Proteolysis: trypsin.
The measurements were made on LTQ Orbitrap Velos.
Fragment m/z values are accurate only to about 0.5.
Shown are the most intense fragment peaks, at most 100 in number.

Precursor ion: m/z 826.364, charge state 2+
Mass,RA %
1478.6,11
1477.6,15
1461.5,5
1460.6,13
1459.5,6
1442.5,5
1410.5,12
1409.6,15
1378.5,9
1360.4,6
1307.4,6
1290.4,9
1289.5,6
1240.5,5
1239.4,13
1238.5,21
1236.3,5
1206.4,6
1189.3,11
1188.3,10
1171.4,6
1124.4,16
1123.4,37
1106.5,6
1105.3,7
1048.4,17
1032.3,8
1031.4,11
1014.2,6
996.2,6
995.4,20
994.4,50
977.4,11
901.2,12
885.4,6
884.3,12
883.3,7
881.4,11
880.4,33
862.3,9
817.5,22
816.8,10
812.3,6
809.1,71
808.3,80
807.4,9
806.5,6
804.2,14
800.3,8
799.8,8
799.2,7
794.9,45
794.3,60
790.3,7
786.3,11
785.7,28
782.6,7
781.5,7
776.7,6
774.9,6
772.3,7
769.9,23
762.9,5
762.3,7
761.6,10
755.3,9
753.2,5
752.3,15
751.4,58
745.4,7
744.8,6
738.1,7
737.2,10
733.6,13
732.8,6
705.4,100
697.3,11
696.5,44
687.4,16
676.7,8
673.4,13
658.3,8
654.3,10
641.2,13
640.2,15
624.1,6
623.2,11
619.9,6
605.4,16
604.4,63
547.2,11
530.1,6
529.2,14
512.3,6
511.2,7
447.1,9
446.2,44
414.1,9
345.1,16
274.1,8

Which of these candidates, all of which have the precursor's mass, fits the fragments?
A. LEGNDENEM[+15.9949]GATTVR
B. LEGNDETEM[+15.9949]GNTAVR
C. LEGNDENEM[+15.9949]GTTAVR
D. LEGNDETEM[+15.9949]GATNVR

The answer is C. b and y ion matches: 22 for A, 19 for B, 26 for C and 15 for D.

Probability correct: 99%
Fragment ions: 274.1 y2 | 345.1 y3 | 414.1 b4 | 446.2 y4 | 447.1 y4+i | 511.2 b5-H2O | 529.2 b5 or y5-H2O | 547.2 y5 | 604.4 y6 | 605.4 y6+i | 619.9 y11²⁺ | 640.2 b6-H2O | 658.3 b6 | 676.7 y12²⁺ | 705.4 y13²⁺ | 751.4 y7 | 752.3 y7+i | 755.3 b7-NH3 | 769.9 y14²⁺ | 772.3 b7 | 817.5 precursor-H2O²⁺ | 862.3 y8-H2O | 880.4 y8 | 881.4 y8+i | 883.3 b8-H2O | 884.3 b8-NH3 | 885.4 b8-NH3+i | 901.2 b8 | 977.4 y9-NH3 | 994.4 y9 | 995.4 y9+i | 1031.4 b9-NH3 | 1032.3 b9-NH3+i | 1048.4 b9 | 1105.3 b10 | 1123.4 y10 | 1124.4 y10+i | 1206.4 b11 | 1238.5 y11 | 1239.4 y11+i | 1289.5 b12-H2O | 1290.4 b12-NH3 | 1307.4 b12 | 1360.4 b13-H2O | 1378.5 b13 | 1409.6 y13 | 1410.5 y13+i | 1459.5 b14-H2O | 1460.6 b14-NH3 | 1461.5 b14-NH3+i | 1477.6 b14 | 1478.6 b14+i